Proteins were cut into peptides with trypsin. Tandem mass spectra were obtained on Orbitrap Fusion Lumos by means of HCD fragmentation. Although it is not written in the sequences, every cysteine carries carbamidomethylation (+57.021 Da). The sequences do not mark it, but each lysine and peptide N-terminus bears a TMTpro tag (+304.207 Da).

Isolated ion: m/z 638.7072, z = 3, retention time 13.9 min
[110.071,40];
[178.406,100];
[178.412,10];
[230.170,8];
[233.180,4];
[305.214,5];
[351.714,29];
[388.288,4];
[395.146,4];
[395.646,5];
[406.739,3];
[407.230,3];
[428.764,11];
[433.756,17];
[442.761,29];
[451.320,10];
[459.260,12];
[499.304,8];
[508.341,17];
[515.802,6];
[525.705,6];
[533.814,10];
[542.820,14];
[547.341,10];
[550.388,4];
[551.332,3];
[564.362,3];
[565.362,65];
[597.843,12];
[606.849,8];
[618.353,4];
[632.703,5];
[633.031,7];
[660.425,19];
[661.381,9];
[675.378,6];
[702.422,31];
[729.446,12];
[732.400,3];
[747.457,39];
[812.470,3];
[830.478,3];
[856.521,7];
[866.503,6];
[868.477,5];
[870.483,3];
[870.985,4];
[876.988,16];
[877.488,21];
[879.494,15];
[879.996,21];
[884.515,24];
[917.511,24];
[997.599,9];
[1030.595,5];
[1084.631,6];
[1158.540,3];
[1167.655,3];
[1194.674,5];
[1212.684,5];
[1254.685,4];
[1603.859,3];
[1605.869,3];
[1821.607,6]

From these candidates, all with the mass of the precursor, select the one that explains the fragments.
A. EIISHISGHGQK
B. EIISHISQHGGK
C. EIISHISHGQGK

B

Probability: 99%
Fragment assignments: 451.32 = y1, 508.34 = y2, 565.36 = y3, 702.42 = y4, 351.71 = y4++, 830.48 = y5, 917.51 = y6, 459.26 = y6++, 1030.60 = y7, 515.80 = y7++, 1167.66 = y8, 1254.69 = y9, 547.34 = b2, 660.43 = b3, 747.46 = b4, 884.52 = b5, 442.76 = b5++, 997.60 = b6, 499.30 = b6++, 1084.63 = b7, 542.82 = b7++, 1212.68 = b8, 606.85 = b8++, 675.38 = b9++, 732.40 = b11++, 407.23 = y5-NH3++, 729.45 = b4-H2O, 866.50 = b5-H2O, 433.76 = b5-H2O++, 533.81 = b7-H2O++, 1194.67 = b8-H2O, 597.84 = b8-H2O++, 856.52 = a5, 632.70 = precursor-H2O+++, 633.03 = precursor-NH3+++, 110.07 = Imm-H, 305.21 = tag ion